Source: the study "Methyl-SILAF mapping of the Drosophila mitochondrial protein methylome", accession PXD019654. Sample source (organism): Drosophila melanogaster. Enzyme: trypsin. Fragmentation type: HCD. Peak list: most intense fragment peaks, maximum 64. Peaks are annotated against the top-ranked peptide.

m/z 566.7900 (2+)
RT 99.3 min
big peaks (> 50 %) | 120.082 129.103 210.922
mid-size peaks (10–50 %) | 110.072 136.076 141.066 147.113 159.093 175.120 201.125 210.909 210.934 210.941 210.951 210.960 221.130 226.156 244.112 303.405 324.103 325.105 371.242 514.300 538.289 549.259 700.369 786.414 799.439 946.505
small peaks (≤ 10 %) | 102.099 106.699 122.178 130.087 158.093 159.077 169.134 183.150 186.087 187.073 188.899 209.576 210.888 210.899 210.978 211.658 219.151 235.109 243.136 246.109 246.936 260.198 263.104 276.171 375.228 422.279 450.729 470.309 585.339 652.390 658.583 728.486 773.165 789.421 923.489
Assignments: 120.08 is imm(F), 129.10 is y1-H2O+, 700.37 is y5+, 136.08 is imm(Y), 147.11 is y1+, 946.51 is y7+, 799.44 is y6+, 130.09 is y1-NH3+, 159.08 is a2+, 422.28 is y3+, 187.07 is b2+, 585.34 is y4+
Likeliest peptide: ADFVDYFKK [0.99]
Chemical formula: C55H77N11O15
Theoretical neutral mass: 1131.5601 Da
Error: +4.8 ppm
Share of listed intensity explained: 30%
Cleavages seen: 6 of 8
Protein match: Insulin-degrading enzyme (Ide, P22817)
Residues: 908-916
Protein's organism: Drosophila melanogaster